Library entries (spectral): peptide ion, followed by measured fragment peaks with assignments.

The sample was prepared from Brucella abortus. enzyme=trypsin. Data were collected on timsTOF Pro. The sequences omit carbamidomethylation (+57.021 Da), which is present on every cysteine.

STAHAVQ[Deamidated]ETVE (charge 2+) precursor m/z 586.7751
247.129, 10% (y2)
277.194, 6%
304.072, 5%
342.094, 7%
355.219, 5%
376.691, 4%
384.194, 4%
386.681, 7%
393.744, 10%
397.181, 10% (b4)
397.637, 6%
399.192, 7%
414.682, 5%
437.459, 8%
441.216, 5%
445.243, 5%
450.639, 5%
454.672, 5%
455.197, 9% (b9-NH3++)
456.223, 7%
463.715, 16% (b9++)
470.231, 5%
470.780, 5%
485.255, 6%
489.160, 5%
490.253, 5%
490.747, 6%
504.741, 7% (b10-NH3++)
509.238, 9%
514.170, 6%
514.339, 6%
520.734, 9%
529.241, 6%
534.233, 5%
541.755, 5%
561.796, 5%
564.212, 6%
567.203, 4%
567.294, 33% (b6)
615.807, 5%
615.831, 5%
618.323, 6%
646.204, 6%
649.227, 5%
659.297, 6%
683.313, 6%
696.330, 17% (b7)
699.959, 7%
731.386, 5%
747.244, 5%
758.365, 8% (y7-H2O)
801.446, 13%
825.371, 21% (b8)
834.239, 9%
908.412, 100% (b9-H2O)
926.425, 30% (b9)
928.435, 12%
953.443, 5%
1006.475, 17%
1022.443, 10%
1025.493, 5% (b10)
1041.997, 6%
1171.539, 18%
1173.490, 17%
P(correct): 99%

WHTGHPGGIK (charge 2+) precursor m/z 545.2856
260.199, 4% (y2)
262.093, 6%
280.157, 5%
297.009, 4%
306.163, 4%
307.122, 7%
318.095, 4%
324.145, 34% (b2)
326.149, 4%
327.148, 4%
365.699, 4%
371.234, 5%
374.246, 5% (y4)
388.164, 4%
401.696, 5%
425.194, 7% (b3)
463.443, 6%
465.210, 5%
471.230, 5%
471.292, 30% (y5)
472.180, 4%
473.171, 5%
473.302, 5%
474.723, 5%
481.223, 8%
481.766, 5%
485.241, 5%
486.205, 6%
488.253, 4%
492.310, 4%
509.773, 4%
515.708, 6%
517.226, 7%
518.772, 4%
523.802, 5%
527.276, 4%
527.769, 26%
535.800, 5%
536.270, 47% (prec-H2O++)
537.216, 6%
547.324, 6%
572.817, 4%
602.248, 16%
608.354, 8% (y6)
619.277, 6% (b5)
644.280, 11%
665.373, 12% (y7)
711.380, 5%
748.413, 4% (y8-H2O)
760.413, 5%
766.368, 4%
766.417, 15%
766.423, 35% (y8)
817.464, 6%
829.377, 16%
831.357, 5%
881.389, 4%
885.471, 20% (y9-H2O)
887.454, 4%
903.488, 16% (y9)
920.437, 4%
926.444, 7%
1071.531, 91%
1089.563, 100% (prec)
P(correct): 99%